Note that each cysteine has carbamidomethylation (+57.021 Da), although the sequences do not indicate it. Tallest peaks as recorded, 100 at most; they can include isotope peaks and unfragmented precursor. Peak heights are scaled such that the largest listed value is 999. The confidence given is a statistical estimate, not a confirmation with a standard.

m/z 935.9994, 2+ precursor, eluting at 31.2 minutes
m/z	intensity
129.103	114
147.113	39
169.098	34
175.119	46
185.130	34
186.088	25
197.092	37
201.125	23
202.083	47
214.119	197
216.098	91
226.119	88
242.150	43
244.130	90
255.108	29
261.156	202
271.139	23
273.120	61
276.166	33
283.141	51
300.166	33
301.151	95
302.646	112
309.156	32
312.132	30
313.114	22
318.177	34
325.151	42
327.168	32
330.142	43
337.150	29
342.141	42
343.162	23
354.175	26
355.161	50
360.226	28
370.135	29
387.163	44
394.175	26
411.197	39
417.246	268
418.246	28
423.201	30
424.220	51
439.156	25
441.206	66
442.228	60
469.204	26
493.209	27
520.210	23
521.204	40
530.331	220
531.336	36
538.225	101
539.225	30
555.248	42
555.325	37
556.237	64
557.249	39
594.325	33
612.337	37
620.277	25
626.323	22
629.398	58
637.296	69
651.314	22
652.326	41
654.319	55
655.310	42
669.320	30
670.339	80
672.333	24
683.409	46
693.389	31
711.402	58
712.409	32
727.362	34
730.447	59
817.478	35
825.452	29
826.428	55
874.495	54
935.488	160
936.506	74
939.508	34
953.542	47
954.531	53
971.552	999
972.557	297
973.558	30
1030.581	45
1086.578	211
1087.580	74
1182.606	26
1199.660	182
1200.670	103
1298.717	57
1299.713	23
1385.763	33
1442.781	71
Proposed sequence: VNSQGSVLDPGSTVLGVNK
Estimated confidence: almost certain, 99%
Mods: none
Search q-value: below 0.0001
Source protein: Alpha adducin (EmuJ_000104300, A0A087VY88)
Location: 147-165
Observed mass: 1869.984 Da
Fragment ions: 129.10: y1-H2O; 147.11: y1; 186.09: QG internal; 197.09: b2-NH3; 201.13: TV internal; 202.08: NS internal; 214.12: b2; 216.10: SQ internal; 244.13: y2-NH3; 255.11: SQG-H2O internal; 261.16: y2; 271.14: GVN internal; 273.12: SQG internal; 283.14: b3-H2O; 301.15: b3; 312.13: NSQ-H2O internal; 330.14: NSQ internal; 343.16: PGST internal; 360.23: y3; 387.16: NSQG internal; 411.20: b4-H2O; 417.25: y4; 418.25: y4 13C; 442.23: PGSTV internal; 469.20: b5-NH3; 530.33: y5; 531.34: y5 13C; 555.25: b6-H2O; 556.24: b6-NH3; 629.40: y6; 654.32: b7-H2O; 655.31: b7-NH3; 672.33: b7; 693.39: y14 2+; 730.45: y7; 817.48: y8; 874.50: y9; 953.54: y10-H2O; 954.53: y10-NH3; 971.55: y10; 972.56: y10 13C; 973.56: y10 13C2; 1086.58: y11; 1087.58: y11 13C; 1199.66: y12; 1200.67: y12 13C; 1385.76: y14; 1442.78: y15

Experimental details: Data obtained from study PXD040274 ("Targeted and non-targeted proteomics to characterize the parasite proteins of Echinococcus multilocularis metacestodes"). Organism of origin: Echinococcus multilocularis. Experimental condition: material: metacestode vesicle tissue; method: nanoLC C18, Q Exactive, data-dependent label-free. The protease used was trypsin. The spectra were recorded with HCD fragmentation.